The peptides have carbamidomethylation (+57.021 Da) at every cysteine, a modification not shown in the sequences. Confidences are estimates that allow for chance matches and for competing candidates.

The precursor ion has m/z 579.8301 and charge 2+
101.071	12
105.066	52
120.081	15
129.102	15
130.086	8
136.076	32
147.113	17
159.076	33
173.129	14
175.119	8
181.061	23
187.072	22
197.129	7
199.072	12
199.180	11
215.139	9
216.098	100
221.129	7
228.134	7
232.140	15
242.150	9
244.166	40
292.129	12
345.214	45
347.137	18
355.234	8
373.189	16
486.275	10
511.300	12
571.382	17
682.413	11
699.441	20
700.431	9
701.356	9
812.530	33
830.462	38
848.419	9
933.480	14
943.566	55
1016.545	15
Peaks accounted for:
147.113	y1 +K
244.166	y2 +P
345.214	y3 +T
571.382	y5 +LI
699.441	y6 +Q
812.530	y7 +L
943.566	y8 +M
216.098	b2 +SQ
347.137	b3 +M
129.102	y1-H2O
130.086	y1-NH3
682.413	y6-NH3
199.072	b2-NH3
197.129	int. IT-H2O
215.139	int. IT
242.150	int. LQ
355.234	int. LQL
373.189	int. QML
486.275	int. MLQL
101.071	imm. Q
Peptide call: SQMLQLITPK, 99%
Modified residues: none; Formula: C51H91N13O15S; Share of listed intensity explained: 56%; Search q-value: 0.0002; From protein: C2 domain-containing protein (Tb07.28B13.500, Q57WH0); Position in protein: 346-355; Precursor neutral mass: 1157.646 Da; Order taken from the database: S1-Q2

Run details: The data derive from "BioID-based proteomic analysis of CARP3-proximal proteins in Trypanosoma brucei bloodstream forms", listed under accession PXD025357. Sample source (organism): Trypanosoma brucei. Conditions of this sample: material: cells; time: bloodstream form. Cleaved with trypsin. Instrument for these spectra: Q Exactive. Note that fragments of known charge are reported as if singly charged.